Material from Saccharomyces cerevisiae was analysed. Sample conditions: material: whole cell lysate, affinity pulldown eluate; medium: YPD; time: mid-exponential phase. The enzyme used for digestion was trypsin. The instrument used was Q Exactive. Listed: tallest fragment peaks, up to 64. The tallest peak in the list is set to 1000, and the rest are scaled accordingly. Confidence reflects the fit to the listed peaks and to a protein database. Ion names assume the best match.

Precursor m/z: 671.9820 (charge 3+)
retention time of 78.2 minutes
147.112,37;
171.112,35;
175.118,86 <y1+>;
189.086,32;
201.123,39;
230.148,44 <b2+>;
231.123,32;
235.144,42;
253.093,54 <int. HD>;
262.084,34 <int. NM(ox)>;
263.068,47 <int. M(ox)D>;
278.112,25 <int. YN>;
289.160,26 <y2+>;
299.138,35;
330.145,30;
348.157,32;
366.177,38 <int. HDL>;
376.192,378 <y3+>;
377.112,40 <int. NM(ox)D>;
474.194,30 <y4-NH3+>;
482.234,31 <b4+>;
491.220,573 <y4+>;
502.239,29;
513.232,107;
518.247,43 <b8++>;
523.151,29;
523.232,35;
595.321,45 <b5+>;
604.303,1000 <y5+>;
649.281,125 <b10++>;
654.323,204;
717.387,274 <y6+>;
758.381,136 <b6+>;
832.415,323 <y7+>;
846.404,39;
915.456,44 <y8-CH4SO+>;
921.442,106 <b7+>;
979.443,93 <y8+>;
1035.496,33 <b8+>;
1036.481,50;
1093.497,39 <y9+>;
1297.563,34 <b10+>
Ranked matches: {"TKHDLYYNM(ox)DILDSNR": "very high, 99%"}
Mods: oxidation on M9
Molecular formula: C86H132N24O30S
Precursor error: -1.0 ppm
Bonds covered: 13 of 15
Residues whose order the peaks leave open: T1-K2, H3-D4